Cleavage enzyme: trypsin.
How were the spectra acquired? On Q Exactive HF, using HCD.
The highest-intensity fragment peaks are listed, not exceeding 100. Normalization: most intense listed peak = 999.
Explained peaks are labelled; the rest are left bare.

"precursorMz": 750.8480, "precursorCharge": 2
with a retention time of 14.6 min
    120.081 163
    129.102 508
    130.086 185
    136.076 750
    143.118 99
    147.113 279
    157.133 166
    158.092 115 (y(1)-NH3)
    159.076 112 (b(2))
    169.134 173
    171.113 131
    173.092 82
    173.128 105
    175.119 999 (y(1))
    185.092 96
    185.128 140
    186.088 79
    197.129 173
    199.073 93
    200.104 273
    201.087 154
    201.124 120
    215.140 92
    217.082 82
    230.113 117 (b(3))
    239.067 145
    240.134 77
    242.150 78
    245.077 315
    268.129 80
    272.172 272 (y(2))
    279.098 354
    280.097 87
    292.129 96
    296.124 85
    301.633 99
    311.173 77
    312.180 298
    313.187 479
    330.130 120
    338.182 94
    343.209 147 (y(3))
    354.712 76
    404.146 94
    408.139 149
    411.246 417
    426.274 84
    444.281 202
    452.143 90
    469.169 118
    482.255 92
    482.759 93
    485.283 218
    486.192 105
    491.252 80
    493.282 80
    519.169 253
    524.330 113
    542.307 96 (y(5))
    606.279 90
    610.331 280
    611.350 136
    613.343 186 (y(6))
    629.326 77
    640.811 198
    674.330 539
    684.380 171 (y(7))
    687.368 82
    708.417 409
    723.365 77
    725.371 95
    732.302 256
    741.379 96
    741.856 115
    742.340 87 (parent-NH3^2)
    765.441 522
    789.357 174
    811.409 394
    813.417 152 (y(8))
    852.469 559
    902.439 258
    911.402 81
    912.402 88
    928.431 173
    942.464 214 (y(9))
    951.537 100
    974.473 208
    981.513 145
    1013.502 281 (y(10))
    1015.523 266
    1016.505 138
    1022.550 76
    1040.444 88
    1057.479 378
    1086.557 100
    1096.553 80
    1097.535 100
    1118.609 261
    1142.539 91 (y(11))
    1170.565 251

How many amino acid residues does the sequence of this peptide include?
Residues: 15.

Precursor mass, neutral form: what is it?
Take the m/z, subtract 1.00728, multiply what remains by 2, and you get 1499.681 Da.

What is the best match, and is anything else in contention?
SAAEEAEEAAQAAPR
Probability: 99%
Other possibilities: none found

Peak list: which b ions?
b2 and b3.